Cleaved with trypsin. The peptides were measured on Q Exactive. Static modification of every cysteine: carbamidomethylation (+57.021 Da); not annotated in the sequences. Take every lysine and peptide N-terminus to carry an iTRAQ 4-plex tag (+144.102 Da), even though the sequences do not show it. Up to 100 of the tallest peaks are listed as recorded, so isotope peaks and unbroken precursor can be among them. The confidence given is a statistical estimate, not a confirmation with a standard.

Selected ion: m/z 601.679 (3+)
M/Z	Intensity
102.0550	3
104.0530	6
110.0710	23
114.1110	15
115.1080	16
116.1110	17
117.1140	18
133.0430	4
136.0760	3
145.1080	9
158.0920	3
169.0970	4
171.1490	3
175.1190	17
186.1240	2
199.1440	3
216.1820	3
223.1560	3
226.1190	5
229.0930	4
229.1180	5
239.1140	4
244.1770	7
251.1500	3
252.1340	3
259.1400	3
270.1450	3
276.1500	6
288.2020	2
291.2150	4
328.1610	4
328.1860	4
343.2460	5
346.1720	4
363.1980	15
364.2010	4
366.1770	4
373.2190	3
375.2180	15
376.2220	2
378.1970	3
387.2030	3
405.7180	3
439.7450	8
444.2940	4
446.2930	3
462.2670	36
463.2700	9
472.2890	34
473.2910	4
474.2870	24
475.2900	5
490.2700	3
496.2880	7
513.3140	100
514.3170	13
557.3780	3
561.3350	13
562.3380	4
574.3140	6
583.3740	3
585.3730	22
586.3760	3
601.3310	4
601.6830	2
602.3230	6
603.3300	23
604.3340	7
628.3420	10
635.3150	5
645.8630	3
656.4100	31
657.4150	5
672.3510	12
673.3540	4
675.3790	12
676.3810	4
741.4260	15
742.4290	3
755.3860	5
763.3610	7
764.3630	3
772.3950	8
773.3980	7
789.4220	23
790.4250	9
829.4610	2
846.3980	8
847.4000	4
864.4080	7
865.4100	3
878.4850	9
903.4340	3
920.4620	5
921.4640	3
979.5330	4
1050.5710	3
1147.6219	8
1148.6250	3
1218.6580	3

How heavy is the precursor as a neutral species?
Multiplying (m/z − 1.00728) by 3 gives a neutral mass of 1802.015 Da.

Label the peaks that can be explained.
175.1190 y1, 288.2020 y2, 513.3140 y4, 628.3420 y5, 741.4260 y6, 878.4850 y7, 439.7450 y7 2+, 979.5330 y8, 490.2700 y8 2+, 1050.5710 y9, 1147.6219 y10, 574.3140 y10 2+, 1218.6580 y11, 244.1770 b1, 343.2460 b2, 472.2890 b3, 585.3730 b4, 656.4100 b5, 645.8630 b11 2+, 158.0920 y1-NH3, 496.2880 y4-NH3, 216.1820 a1, 444.2940 a3, 557.3780 a4, 601.6830 precursor 3+, 169.0970 int AP, 223.1560 int HL-CO, 226.1190 int PQ, 229.1180 int VE, 239.1140 int TH, 251.1500 int HL, 252.1340 int PAT-H2O, 270.1450 int PAT, 366.1770 int HLD, 635.3150 int PATHLD, 102.0550 imm. E, 110.0710 imm. H, 145.1080 cleaved tag, 114.1110 tag reporter, 115.1080 tag reporter, 116.1110 tag reporter, 117.1140 tag reporter, 473.2910 b3 M+1, 514.3170 y4 M+1, 586.3760 b4 M+1, 657.4150 b5 M+1, 742.4290 y6 M+1, 1148.6250 y10 M+1

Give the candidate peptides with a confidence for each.
  VVEIAPATHLDPQLR | 0.99

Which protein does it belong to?
Pyruvate carboxylase, mitochondrial (Pc, Q05920), residues 274 to 288; it is shared, with other genes numbering 1.

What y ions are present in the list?
y1, y2, y4, y5, y6, y7, y8, y9, y10 and y11.